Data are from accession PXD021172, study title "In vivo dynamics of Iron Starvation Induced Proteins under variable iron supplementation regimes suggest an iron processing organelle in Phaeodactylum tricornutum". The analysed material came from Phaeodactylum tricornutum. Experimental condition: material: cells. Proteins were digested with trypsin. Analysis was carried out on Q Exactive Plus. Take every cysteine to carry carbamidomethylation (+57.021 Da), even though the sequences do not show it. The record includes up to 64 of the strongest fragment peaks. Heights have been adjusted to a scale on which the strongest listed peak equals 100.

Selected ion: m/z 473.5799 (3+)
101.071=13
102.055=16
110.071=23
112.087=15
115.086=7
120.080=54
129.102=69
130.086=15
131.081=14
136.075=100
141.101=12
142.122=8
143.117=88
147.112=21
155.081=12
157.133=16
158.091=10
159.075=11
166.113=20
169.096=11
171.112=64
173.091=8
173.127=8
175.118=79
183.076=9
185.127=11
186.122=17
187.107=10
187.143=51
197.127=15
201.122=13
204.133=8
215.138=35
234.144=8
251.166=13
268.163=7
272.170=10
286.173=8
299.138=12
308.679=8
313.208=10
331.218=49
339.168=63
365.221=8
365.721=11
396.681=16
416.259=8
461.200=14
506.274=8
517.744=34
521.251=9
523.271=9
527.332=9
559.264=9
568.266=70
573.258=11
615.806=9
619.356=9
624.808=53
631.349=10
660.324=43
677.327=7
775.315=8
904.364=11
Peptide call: VALTLEDSSGDRR
Match confidence: 0.99
Share of listed intensity explained: 58%
Bond coverage: 9 of 12
Protein match: Uncharacterized protein (PTTT1_LOCUS31022, A0A8J9SQ20)
Measured neutral mass: 1417.718 Da
Interpreted peaks: y1+ +R at 175.12; y2+ +R at 331.22; y2++ at 166.11; y6+ at 677.33; y6++ at 339.17; y7++ +D at 396.68; y8++ +E at 461.20; y9++ +L at 517.74; y10++ +T at 568.27; y11++ +L at 624.81; y12++ +A at 660.32; b2+ +VA at 171.11; y1-NH3+ at 158.09; y2-H2O+ at 313.21; y8-NH3+ at 904.36; y10-H2O++ at 559.26; y11-H2O++ at 615.81; a2+ at 143.12; int AL-CO at 157.13; int AL at 185.13; int LT-CO at 187.14; int LT-H2O at 197.13; int LT at 215.14; int ALT-H2O at 268.16; int ALT at 286.17; imm E at 102.06; imm R-NH3 at 112.09